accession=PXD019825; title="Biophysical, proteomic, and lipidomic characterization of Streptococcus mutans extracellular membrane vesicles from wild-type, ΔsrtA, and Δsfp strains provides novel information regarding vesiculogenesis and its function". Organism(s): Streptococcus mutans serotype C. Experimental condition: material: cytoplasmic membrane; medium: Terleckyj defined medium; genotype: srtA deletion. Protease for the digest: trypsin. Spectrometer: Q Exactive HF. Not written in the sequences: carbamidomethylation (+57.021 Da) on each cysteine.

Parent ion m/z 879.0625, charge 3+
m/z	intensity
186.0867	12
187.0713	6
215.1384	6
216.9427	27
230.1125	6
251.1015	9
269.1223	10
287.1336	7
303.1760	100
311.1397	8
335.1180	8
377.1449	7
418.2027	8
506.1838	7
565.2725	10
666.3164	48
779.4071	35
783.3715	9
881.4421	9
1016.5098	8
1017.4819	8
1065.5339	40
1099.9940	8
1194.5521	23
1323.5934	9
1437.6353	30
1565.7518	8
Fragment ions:
mz,ion
303.18,y(2) +QR
418.20,y(3) +D
565.27,y(4) +F
666.32,y(5) +T
779.41,y(6) +L
1065.53,y(9) +GQT
1194.55,y(10) +E
1323.59,y(11) +E
1437.64,y(12) +N
1565.75,y(13) +K
783.37,y(13)^2
1099.99,y(19)^2
187.07,b(2) +AD
506.18,b(5)-H2O
186.09,int(GQ)
215.14,int(TL)
230.11,int(QT)
251.10,int(YS)
269.12,int(GQT-H2O)
287.13,int(GQT)
377.14,int(SSMA)
Suggested sequence: ADYSSMAGTWKNEEGQTLTFDQR, very strong, 99%
Elemental formula: C112H167N31O41S; Error: +0.0 ppm; Cleavages seen: 12 of 22; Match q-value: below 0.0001; Order taken from the database: A1-D2, Y3-S4, S5-W10, G15-T17, Q22-R23